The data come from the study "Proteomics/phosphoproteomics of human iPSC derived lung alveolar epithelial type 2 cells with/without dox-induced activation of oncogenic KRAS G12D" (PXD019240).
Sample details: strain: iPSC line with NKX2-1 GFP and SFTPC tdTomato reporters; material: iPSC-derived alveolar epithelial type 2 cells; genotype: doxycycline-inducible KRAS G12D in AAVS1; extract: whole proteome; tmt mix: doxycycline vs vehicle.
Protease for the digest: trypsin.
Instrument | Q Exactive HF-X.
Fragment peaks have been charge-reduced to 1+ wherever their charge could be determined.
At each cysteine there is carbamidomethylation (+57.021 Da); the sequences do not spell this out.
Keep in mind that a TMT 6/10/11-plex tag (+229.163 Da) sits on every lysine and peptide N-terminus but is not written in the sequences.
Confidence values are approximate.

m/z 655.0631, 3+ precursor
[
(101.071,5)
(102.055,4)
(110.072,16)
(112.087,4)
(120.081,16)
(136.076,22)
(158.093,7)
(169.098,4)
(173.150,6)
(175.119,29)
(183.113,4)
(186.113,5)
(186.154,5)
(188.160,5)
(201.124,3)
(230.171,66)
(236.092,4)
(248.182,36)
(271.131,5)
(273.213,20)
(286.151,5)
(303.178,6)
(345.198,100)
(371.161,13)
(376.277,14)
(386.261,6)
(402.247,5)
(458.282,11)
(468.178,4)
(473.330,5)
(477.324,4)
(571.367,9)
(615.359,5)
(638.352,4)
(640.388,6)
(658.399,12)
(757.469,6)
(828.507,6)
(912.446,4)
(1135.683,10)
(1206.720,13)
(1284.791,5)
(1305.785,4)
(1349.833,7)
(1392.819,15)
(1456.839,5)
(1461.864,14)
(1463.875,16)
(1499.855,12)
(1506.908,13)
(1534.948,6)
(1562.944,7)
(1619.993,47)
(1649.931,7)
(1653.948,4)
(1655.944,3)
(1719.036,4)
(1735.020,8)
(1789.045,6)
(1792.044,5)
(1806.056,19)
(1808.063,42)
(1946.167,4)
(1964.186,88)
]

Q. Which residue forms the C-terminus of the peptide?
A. Arginine, symbol R.

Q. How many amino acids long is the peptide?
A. 14 residues in total.

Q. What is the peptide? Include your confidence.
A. N(+0.98)LLSVAYKNVVGAR
Certainty: almost certain, 99%

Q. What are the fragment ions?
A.
175.119  y1
303.178  y3
402.247  y4
615.359  y6
1135.683  y8
1206.720  y9
1305.785  y10
1392.819  y11
345.198  b1
458.282  b2
571.367  b3
658.399  b4
757.469  b5
828.507  b6
158.093  y1-NH3
286.151  y3-NH3
640.388  b4-H2O
112.087  imm. R-NH3
136.076  imm. Y
230.171  cleaved tag